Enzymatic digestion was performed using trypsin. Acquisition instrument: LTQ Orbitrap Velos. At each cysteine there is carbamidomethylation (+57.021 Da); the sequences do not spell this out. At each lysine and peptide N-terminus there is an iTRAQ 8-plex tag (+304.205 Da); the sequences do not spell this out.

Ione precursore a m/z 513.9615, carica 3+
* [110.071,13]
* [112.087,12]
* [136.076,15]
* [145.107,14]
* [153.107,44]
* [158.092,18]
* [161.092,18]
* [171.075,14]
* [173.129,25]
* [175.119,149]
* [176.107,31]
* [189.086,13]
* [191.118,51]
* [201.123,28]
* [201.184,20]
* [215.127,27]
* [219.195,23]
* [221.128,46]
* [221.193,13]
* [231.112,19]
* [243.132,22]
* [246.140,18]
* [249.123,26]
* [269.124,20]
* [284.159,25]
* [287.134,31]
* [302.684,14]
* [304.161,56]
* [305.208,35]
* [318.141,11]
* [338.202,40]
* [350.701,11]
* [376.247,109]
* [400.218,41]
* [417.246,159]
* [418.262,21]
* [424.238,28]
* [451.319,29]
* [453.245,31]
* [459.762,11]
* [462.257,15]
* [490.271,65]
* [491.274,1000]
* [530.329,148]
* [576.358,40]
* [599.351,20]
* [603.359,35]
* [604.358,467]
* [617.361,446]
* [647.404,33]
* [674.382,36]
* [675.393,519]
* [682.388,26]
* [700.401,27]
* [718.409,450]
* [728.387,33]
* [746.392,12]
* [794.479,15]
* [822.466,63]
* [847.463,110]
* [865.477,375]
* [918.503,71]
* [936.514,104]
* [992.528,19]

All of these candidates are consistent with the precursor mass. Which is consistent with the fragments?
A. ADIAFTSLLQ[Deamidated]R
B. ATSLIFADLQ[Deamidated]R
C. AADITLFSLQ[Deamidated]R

A - ADIAFTSLLQ[Deamidated]R. Matching the b and y ions to the spectrum gives 13 for A, 4 for B and 6 for C.

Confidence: very high, 99%
Peaks accounted for: 175.12 y1; 304.16 y2; 417.25 y3; 530.33 y4; 617.36 y5; 718.41 y6; 865.48 y7; 936.51 y8; 376.25 b1; 491.27 b2; 604.36 b3; 675.39 b4; 822.47 b5; 158.09 y1-NH3; 287.13 y2-NH3; 400.22 y3-NH3; 599.35 y5-H2O; 700.40 y6-H2O; 350.70 y6-H2O²⁺; 847.46 y7-H2O; 424.24 y7-H2O²⁺; 918.50 y8-H2O; 992.53 b7-H2O; 647.40 a4; 161.09 int(TS-CO); 171.08 int(TS-H2O); 173.13 int(SL-CO); 189.09 int(TS); 201.12 int(SL); 221.13 int(FT-CO); 231.11 int(FT-H2O); 243.13 int(LQ[Deamidated]); 249.12 int(FT); 112.09 Imm-R-NH3